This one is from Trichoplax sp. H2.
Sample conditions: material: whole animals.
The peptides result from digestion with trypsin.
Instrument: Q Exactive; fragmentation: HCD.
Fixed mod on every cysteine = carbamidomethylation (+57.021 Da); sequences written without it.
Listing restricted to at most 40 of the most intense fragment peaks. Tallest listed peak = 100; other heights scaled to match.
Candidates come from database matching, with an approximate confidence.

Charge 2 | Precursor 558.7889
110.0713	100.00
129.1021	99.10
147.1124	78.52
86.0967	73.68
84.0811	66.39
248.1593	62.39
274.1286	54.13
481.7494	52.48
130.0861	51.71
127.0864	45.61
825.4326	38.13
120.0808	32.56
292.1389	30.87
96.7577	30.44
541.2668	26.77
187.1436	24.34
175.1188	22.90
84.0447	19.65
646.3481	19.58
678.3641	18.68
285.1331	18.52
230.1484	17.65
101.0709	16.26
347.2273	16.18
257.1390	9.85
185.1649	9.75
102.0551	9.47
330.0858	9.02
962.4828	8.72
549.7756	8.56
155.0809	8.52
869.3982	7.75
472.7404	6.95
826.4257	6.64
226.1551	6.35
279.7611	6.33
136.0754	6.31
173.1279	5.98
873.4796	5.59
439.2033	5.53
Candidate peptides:
- GPHFTTEVTK (prob. 99%)
Modified residues: none
Formula: C50H77N13O16
Calculated mass: 1115.5611 Da
Backbone bonds with an ion: 6 of 9
Source protein: phenylalanine--tRNA ligase (TRIADDRAFT_27353, B3S1P5)
Measured neutral mass: 1115.563 Da
Assignments: 84.0447: immonium E-H2O | 84.0811: immonium K-NH3 | 102.0551: immonium E | 110.0713: immonium H | 120.0808: immonium F | 127.0864: a2 | 129.1021: y1-H2O | 130.0861: y1-NH3 | 147.1124: y1 | 155.0809: b2 | 230.1484: y2-H2O | 248.1593: y2 | 257.1390: int HF-CO | 274.1286: b3-H2O | 285.1331: int HF | 292.1389: b3 | 347.2273: y3 | 439.2033: b4 | 472.7404: y8-H2O(2+) | 481.7494: y8(2+) | 549.7756: prec-H2O(2+) | 678.3641: y6 | 825.4326: y7 | 962.4828: y8